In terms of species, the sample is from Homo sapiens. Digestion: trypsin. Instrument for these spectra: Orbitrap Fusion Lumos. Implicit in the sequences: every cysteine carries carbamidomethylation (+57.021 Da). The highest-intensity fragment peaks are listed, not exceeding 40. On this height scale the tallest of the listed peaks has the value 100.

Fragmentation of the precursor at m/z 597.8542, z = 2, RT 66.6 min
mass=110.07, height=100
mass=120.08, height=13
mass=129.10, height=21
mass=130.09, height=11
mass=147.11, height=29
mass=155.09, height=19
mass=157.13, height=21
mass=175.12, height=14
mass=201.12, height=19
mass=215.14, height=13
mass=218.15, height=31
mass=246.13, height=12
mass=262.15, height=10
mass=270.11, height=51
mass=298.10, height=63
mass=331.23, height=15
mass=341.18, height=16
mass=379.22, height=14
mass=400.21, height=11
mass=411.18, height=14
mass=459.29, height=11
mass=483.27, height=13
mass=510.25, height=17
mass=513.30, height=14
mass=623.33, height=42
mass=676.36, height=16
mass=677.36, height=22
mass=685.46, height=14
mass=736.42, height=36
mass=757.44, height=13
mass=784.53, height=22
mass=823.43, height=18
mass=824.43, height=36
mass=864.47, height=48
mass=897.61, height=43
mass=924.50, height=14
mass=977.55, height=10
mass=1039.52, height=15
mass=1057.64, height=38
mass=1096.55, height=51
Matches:
* HCIVLLQIAK [99%]
PTMs: only the fixed ones; Calculated monoisotopic mass: 1193.6954 Da; Precursor mass error: -1.3 ppm; Backbone bonds with an ion: 9 of 9; Taxon: Homo sapiens; Measured neutral mass: 1193.694 Da
Marked peaks: Imm-H (110.07), y_1-H2O (129.10), y_1-NH3 (130.09), y_1 (147.11), y_2-NH3 (201.12), y_2 (218.15), b_2 (298.10), y_3 (331.23), b_3 (411.18), y_4 (459.29), b_4 (510.25), b_5 (623.33), y_6 (685.46), b_6 (736.42), y_7 (784.53), b_7 (864.47), y_8 (897.61), b_8 (977.55), y_9 (1057.64)